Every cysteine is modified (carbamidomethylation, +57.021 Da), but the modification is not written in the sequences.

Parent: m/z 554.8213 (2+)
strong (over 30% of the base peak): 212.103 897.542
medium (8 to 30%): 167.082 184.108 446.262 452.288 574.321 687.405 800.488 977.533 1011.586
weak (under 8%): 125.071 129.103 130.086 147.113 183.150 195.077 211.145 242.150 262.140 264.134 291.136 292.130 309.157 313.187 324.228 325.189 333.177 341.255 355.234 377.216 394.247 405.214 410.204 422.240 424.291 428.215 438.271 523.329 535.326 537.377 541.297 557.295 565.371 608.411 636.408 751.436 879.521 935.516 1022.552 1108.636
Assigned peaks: 147.113 [y1+ +K] | 262.140 [y2+ +D] | 333.177 [y3+ +A] | 446.262 [y4+ +L] | 574.321 [y5+ +Q] | 687.405 [y6+ +I] | 800.488 [y7+ +L] | 897.542 [y8+ +P] | 1011.586 [y9+ +N] | 212.103 [b2+ +PN] | 309.157 [b3+ +P] | 422.240 [b4+ +L] | 535.326 [b5+ +I] | 129.103 [y1-H2O+] | 130.086 [y1-NH3+] | 557.295 [y5-NH3+] | 195.077 [b2-NH3+] | 292.130 [b3-NH3+] | 405.214 [b4-NH3+] | 184.108 [a2+] | 394.247 [a4+] | 1108.636 [prec+] | 183.150 [PL-CO internal] | 211.145 [PL internal] | 242.150 [IQ internal] | 313.187 [QLA internal] | 324.228 [PLI internal] | 325.189 [NPL internal] | 355.234 [LIQ internal] | 428.215 [QLAD internal] | 438.271 [NPLI internal] | 452.288 [PLIQ internal] | 565.371 [PLIQL internal] | 636.408 [PLIQLA internal]
Best match: PNPLIQLADK (99%)
Modifications: none
Chemical formula: C50H85N13O15
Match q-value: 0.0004
Measured neutral mass: 1107.628 Da
Peptide ends: one end was not made by the enzyme
Residues the ladder does not order: none

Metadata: Species listed for the study: Spodoptera frugiperda and Trichoplusia ni. Sample details: strain: High Five; material: cells; extract: tryptic peptides, high pH reversed-phase prefractionated; method: MaxQuant Andromeda peak list, HCD FTMS. Digestion enzyme: trypsin. The peak lists were processed by MaxQuant, which moves fragments of known charge to their 1+ m/z.